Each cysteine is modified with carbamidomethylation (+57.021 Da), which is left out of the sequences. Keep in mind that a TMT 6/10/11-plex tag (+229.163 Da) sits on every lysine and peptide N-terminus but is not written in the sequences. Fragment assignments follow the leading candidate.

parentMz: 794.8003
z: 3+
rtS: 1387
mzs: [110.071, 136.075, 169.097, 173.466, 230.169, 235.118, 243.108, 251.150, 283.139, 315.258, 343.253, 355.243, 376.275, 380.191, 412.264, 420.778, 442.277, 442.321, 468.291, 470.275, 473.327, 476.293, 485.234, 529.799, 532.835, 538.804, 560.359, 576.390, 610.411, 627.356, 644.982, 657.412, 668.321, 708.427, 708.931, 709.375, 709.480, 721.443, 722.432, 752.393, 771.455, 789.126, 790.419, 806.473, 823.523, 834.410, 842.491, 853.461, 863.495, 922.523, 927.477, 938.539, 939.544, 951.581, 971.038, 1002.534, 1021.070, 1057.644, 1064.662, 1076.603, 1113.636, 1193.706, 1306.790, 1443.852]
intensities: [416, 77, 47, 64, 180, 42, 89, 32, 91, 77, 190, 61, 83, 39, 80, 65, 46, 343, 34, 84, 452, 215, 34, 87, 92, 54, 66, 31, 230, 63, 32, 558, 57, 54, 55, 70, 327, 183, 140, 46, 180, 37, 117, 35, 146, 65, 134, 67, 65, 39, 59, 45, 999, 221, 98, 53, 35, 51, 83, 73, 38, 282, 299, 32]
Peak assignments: 376.275: y1 +K, 473.327: y2 +P, 560.359: y3 +S, 657.412: y4 +P, 771.455: y5 +N, 842.491: y6 +A, 939.544: y7 +P, 470.275: y7^2, 1076.603: y8 +H, 538.804: y8^2, 971.038: y16^2, 343.253: b1 +I, 442.321: b2 +V, 610.411: b4 +PA, 709.480: b5 +V, 823.523: b6 +N, 951.581: b7 +Q, 1064.662: b8 +I, 1193.706: b9 +E, 1306.790: b10 +L, 1443.852: b11 +H, 722.432: b11^2, 806.473: b13^2 +PA, 863.495: b14^2 +N, 529.799: y8-18^2, 315.258: a1, 789.126: prec-17^3, 169.097: int(PA), 235.118: int(HP), 243.108: int(NQ), 251.150: int(LH), 283.139: int(PAN), 380.191: int(ELH), 485.234: int(NQIE), 110.071: Imm-H, 230.169: tag ion
Leading candidate: IVPAVNQIELHPANPSPK (confidence 0.99)
Modified residues: only the fixed ones
Mass error: -1.9 ppm
Explained intensity: 77%
Cleavages seen: 16 of 17
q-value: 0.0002
Taxon: Chaetomium thermophilum
Measured neutral mass: 2381.379 Da
Residues whose order the peaks leave open: P3-A4

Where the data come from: The sample comes from Thermochaetoides thermophila. Sample details: strain: CGMCC 3.17990; material: mycelium; medium: CCM medium; time: 3 days growth; temperature: 30, 50 and 55 °C mixed in one TMT set; fraction: 14. Enzymatic digestion was performed using trypsin. The mass spectrometer used was Q Exactive Plus, with HCD as the fragmentation method.